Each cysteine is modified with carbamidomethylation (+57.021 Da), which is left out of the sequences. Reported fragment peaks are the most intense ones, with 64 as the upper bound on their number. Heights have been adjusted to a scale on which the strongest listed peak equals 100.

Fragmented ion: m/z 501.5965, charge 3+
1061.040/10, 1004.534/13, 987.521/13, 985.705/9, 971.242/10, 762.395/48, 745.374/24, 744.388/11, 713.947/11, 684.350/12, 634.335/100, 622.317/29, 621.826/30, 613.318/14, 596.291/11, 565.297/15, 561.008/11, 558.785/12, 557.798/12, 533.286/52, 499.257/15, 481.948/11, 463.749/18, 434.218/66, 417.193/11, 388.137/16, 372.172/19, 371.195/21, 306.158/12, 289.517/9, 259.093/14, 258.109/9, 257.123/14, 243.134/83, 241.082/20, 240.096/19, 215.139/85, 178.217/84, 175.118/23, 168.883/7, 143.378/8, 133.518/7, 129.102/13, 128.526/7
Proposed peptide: LEQQK(gg)QTVQMR (high, 99%)
Calculated monoisotopic mass: 1501.7671 Da
Mass error: +0.4 ppm
Intensity explained: 65%
Species: Homo sapiens
Stretches of unproven order: L1-E2
Annotated peaks:
1061.040/10 <none>, 1004.534/13 <y7+>, 987.521/13 <none>, 985.705/9 <none>, 971.242/10 <none>, 762.395/48 <y6+>, 745.374/24 <y6-NH3+>, 744.388/11 <y6-H2O+>, 713.947/11 <none>, 684.350/12 <none>, 634.335/100 <y5+>, 622.317/29 <y9-NH3++>, 621.826/30 <y9-H2O++>, 613.318/14 <none>, 596.291/11 <none>, 565.297/15 <none>, 561.008/11 <none>, 558.785/12 <none>, 557.798/12 <y8-H2O++>, 533.286/52 <y4+>, 499.257/15 <b4+>, 481.948/11 <none>, 463.749/18 <none>, 434.218/66 <y3+>, 417.193/11 <y3-NH3+>, 388.137/16 <none>, 372.172/19 <none>, 371.195/21 <b3+>, 306.158/12 <y2+>, 289.517/9 <none>, 259.093/14 <none>, 258.109/9 <internal EQ>, 257.123/14 <internal QQ>, 243.134/83 <b2+>, 241.082/20 <none>, 240.096/19 <internal EQ-H2O>, 215.139/85 <a2+>, 178.217/84 <none>, 175.118/23 <y1+>, 168.883/7 <none>, 143.378/8 <none>, 133.518/7 <none>, 129.102/13 <none>, 128.526/7 <none>

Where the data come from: This sample is of Homo sapiens origin. Peptides were produced with trypsin as the protease. Recorded with HCD fragmentation (instrument: Orbitrap Fusion Lumos).